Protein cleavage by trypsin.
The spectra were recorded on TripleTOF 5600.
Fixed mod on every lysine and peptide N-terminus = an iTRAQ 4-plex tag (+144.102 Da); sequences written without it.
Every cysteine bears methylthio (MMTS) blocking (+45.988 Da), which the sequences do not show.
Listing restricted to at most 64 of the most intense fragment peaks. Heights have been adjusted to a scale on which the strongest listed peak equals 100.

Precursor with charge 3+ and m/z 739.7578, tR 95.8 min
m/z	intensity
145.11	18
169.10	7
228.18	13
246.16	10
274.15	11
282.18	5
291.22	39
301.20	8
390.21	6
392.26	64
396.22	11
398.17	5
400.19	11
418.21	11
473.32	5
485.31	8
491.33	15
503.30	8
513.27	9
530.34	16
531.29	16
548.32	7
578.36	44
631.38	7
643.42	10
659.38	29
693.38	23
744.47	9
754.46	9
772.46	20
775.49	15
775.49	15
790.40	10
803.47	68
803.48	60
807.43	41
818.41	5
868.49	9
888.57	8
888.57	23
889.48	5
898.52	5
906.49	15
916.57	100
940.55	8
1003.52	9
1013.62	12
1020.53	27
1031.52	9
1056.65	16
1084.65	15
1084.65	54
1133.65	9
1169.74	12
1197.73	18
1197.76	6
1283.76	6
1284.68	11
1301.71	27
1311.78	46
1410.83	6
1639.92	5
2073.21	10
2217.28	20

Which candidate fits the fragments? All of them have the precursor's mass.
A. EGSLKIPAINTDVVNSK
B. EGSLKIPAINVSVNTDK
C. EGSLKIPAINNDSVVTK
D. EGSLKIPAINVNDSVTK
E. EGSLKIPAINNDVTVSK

Answer: D, EGSLKIPAINVNDSVTK. The counts of b and y ions that match are 14 for A, 15 for B, 16 for C, 19 for D and 16 for E.

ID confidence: 99%
Interpreted peaks:
| m/z | ion |
|---|---|
| 145.11 | intact tag |
| 169.10 | int PA |
| 246.16 | a1 |
| 274.15 | b1 |
| 282.18 | int IPA |
| 291.22 | y1 |
| 390.21 | a3 |
| 392.26 | y2 |
| 396.22 | int PAIN |
| 400.19 | b3-H2O |
| 418.21 | b3 |
| 473.32 | y3-H2O |
| 491.33 | y3 |
| 513.27 | b4-H2O |
| 530.34 | int GSLK |
| 531.29 | b4 |
| 578.36 | y4 |
| 693.38 | y5 |
| 775.49 | a5 |
| 790.40 | y6-NH3 |
| 803.48 | b5 |
| 807.43 | y6 |
| 888.57 | a6 |
| 889.48 | y7-NH3 |
| 906.49 | y7 |
| 916.57 | b6 |
| 1003.52 | y8-NH3 |
| 1013.62 | b7 |
| 1020.53 | y8 |
| 1084.65 | b8 |
| 1169.74 | a9 |
| 1197.76 | b9 |
| 1284.68 | y11-NH3 |
| 1301.71 | y11 |
| 1311.78 | b10 |
| 1410.83 | b11 |
| 1639.92 | b13 |
| 2217.28 | p |